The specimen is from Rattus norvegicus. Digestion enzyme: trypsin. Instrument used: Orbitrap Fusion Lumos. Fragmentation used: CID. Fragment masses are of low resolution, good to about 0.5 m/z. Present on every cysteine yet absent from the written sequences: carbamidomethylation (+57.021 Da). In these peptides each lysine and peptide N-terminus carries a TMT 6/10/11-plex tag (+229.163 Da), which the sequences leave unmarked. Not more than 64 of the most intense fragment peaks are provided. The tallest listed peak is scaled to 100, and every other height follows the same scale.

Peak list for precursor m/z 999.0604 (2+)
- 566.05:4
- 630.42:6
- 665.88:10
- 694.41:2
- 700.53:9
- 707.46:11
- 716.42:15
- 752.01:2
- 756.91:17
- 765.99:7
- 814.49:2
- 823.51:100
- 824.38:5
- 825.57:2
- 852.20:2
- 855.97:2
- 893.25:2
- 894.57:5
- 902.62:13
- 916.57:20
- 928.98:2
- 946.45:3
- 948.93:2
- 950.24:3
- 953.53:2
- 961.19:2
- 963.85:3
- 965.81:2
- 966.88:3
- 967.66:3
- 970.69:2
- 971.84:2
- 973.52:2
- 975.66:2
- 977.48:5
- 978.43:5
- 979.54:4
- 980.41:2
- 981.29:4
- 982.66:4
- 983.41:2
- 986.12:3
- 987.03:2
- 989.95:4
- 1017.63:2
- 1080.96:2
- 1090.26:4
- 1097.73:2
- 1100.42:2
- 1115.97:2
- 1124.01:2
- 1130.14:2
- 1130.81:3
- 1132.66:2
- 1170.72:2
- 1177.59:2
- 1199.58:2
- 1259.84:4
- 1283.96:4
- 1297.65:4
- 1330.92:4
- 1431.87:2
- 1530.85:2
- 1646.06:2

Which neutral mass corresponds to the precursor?
Neutral mass = 2 × (m/z − 1.00728) = 1996.106 Da.

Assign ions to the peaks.
- y11, 1297.65
- b2, 700.53
- b5, 1017.63
- b6, 1130.81
- b7, 1259.84
- b8, 1330.92
- b8 2+, 665.88
- b9, 1431.87
- b9 2+, 716.42
- b10, 1530.85
- b11, 1646.06
- b11 2+, 823.51
- b12 2+, 916.57
- b9-H2O 2+, 707.46
- b10-H2O 2+, 756.91

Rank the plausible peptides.
LKPGYLEATVDWF 99%

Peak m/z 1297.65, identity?
m/z 1297.65 is labelled y11, which refers to the last 11 residues (PGYLEATVDWF), charge 1+.